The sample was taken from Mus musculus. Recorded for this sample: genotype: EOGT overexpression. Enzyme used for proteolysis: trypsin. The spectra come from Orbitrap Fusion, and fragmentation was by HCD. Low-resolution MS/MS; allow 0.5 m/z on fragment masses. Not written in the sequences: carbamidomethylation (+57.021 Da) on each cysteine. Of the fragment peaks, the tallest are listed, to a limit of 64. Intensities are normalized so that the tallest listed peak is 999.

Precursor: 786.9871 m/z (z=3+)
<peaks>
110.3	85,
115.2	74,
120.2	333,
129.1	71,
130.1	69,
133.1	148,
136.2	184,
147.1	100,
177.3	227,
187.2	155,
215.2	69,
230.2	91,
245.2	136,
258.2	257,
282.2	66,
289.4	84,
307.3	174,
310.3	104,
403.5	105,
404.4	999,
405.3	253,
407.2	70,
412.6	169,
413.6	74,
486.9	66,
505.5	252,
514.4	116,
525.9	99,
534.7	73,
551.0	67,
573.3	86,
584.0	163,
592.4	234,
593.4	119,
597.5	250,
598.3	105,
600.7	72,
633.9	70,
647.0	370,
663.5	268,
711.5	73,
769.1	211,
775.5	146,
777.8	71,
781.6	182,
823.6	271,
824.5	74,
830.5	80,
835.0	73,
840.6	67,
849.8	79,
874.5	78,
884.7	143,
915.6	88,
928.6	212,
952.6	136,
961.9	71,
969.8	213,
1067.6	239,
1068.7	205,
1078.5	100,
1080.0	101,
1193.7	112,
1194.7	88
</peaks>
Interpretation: GFN[Deamidated]GHLCQYDVDECASTPCK (0.90)
Formula: C97H143N27O36S3; Error: +1.8 ppm; Backbone bonds with an ion: 11 of 19; Protein's organism: Mus musculus; Observed mass: 2357.939 Da; Residues the ladder does not order: G1-H5, L6-Q8, Y9-D10, C19-K20
Peak annotations:
* 110.3 = Imm-H
* 120.2 = Imm-F
* 136.2 = Imm-Y
* 177.3 = a2
* 187.2 = b2-H2O
* 289.4 = y2-H2O
* 307.3 = y2
* 404.4 = y3
* 405.3 = y3 13C
* 412.6 = y7^2
* 505.5 = y4
* 514.4 = b5
* 584.0 = y10^2
* 592.4 = y5
* 593.4 = y5 13C
* 597.5 = b10^2
* 647.0 = b11^2
* 663.5 = y6
* 769.1 = b13^2
* 823.6 = y7
* 824.5 = y7 13C
* 884.7 = b15^2
* 915.6 = b8
* 952.6 = y8
* 1067.6 = y9
* 1068.7 = y9 13C
* 1193.7 = b10
* 1194.7 = b10 13C